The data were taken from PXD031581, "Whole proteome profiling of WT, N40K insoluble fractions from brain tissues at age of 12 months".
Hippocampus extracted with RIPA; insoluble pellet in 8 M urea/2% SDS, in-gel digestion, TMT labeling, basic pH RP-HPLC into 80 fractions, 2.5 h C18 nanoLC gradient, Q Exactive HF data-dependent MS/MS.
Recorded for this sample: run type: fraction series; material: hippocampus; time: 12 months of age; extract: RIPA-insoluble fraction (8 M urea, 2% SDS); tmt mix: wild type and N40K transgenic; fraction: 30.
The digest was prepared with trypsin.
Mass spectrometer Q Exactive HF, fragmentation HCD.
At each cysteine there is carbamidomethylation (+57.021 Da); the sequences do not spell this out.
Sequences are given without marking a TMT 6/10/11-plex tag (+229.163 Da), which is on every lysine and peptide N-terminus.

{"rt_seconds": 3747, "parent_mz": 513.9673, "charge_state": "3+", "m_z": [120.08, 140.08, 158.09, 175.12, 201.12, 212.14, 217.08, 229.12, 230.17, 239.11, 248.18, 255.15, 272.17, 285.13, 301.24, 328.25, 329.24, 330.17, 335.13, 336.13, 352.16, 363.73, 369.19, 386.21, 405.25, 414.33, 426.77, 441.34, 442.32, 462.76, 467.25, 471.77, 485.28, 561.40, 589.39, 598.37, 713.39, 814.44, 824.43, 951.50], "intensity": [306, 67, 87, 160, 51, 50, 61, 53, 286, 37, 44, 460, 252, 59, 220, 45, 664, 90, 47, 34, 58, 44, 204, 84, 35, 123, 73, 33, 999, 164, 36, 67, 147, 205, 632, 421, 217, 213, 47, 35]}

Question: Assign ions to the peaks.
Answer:
ion	m/z
y1 +R	175.12
y2 +P	272.17
y3 +N	386.21
y4 +V	485.28
y5 +L	598.37
y6 +D	713.39
y7 +T	814.44
y8 +H	951.50
b1 +V	329.24
b2 +L	442.32
b3 +F	589.39
b4^2 +H	363.73
b6^2 +TD	471.77
y1-NH3	158.09
y2-NH3	255.15
y3-NH3	369.19
y8-H2O^2	467.25
b5-H2O^2	405.25
b6-H2O^2	462.76
a1	301.24
a2	414.33
a3	561.40
internal DL-CO	201.12
internal TD	217.08
internal DL	229.12
internal HT	239.11
internal FH	285.13
internal TDL	330.17
imm(F)	120.08
whole tag	230.17

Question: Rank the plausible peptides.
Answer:
#1 VLFHTDLVNPR (99%)

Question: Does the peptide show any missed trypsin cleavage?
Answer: No, none.

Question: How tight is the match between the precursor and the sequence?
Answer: Against the calculated m/z of 513.9663, the error is +1.9 ppm.

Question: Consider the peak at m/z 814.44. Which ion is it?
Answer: Assignment for m/z 814.44: y7, i.e. the last 7 residues (TDLVNPR), charge 1+.